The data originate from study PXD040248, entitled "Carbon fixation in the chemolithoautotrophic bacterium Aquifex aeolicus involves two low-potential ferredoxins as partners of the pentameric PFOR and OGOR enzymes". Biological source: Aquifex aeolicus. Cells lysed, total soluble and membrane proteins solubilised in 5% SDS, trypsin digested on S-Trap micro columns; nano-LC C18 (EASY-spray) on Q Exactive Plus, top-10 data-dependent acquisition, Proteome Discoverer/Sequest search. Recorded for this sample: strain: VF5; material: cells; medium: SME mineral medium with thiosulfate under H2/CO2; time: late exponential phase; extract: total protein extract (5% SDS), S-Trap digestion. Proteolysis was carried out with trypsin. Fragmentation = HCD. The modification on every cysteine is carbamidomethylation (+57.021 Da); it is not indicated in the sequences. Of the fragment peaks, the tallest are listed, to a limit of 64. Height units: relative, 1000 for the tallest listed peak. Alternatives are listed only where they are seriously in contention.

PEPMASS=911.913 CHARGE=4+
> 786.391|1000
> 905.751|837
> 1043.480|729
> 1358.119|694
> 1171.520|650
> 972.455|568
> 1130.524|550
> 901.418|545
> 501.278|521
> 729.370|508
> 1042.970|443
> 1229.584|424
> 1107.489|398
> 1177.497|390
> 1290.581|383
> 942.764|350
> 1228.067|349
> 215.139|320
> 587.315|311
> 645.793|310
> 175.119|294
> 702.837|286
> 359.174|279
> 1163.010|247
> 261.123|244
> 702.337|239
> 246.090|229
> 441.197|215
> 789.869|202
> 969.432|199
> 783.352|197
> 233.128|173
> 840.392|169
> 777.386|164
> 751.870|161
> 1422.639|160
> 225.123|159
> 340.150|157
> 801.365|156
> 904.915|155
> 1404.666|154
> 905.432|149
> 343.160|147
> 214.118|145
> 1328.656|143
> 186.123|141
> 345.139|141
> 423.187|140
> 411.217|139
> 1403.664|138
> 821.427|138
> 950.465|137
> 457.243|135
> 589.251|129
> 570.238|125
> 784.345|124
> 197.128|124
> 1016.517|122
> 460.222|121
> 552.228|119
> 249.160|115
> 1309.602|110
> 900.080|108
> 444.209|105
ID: ELDTENVEPYIQEFEETPMREDEPHPSLDR (0.99)
Elemental formula: C156H234N40O59S; Monoisotopic mass: 3643.6261 Da; Intensity explained: 52%; Bonds covered: 16 of 29; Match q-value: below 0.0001; Source protein: Glutamyl-tRNA(Gln) amidotransferase subunit C (gatC, O67904); Protein's organism: Aquifex aeolicus
Assigned peaks:
> 786.391|1000 <?>
> 905.751|837 <y22+++>
> 1043.480|729 <y17++ M+1>
> 1358.119|694 <y22++>
> 1171.520|650 <y19++>
> 972.455|568 <?>
> 1130.524|550 <?>
> 901.418|545 <?>
> 501.278|521 <?>
> 729.370|508 <?>
> 1042.970|443 <y17++>
> 1229.584|424 <?>
> 1107.489|398 <y18++>
> 1177.497|390 <?>
> 1290.581|383 <b21++>
> 942.764|350 <?>
> 1228.067|349 <y20++>
> 215.139|320 <a2>
> 587.315|311 <y5>
> 645.793|310 <?>
> 175.119|294 <y1>
> 702.837|286 <?>
> 359.174|279 <?>
> 1163.010|247 <y19-NH3++>
> 261.123|244 <PY internal>
> 702.337|239 <?>
> 246.090|229 <?>
> 441.197|215 <b4-H2O>
> 789.869|202 <y13++>
> 969.432|199 <y16++>
> 783.352|197 <b7-H2O>
> 233.128|173 <PY-CO internal>
> 840.392|169 <y14++>
> 777.386|164 <?>
> 751.870|161 <?>
> 1422.639|160 <y23++>
> 225.123|159 <b2-H2O>
> 340.150|157 <b3-H2O>
> 801.365|156 <b7>
> 904.915|155 <y15++>
> 1404.666|154 <?>
> 905.432|149 <?>
> 343.160|147 <ENV internal>
> 214.118|145 <NV internal>
> 1328.656|143 <?>
> 186.123|141 <NV-CO internal>
> 345.139|141 <TEN internal>
> 423.187|140 <?>
> 411.217|139 <y7++>
> 1403.664|138 <?>
> 821.427|138 <y7>
> 950.465|137 <y8>
> 457.243|135 <?>
> 589.251|129 <?>
> 570.238|125 <b5-H2O>
> 784.345|124 <?>
> 197.128|124 <?>
> 1016.517|122 <?>
> 460.222|121 <?>
> 552.228|119 <?>
> 249.160|115 <?>
> 1309.602|110 <y21++>
> 900.080|108 <?>
> 444.209|105 <TENV internal>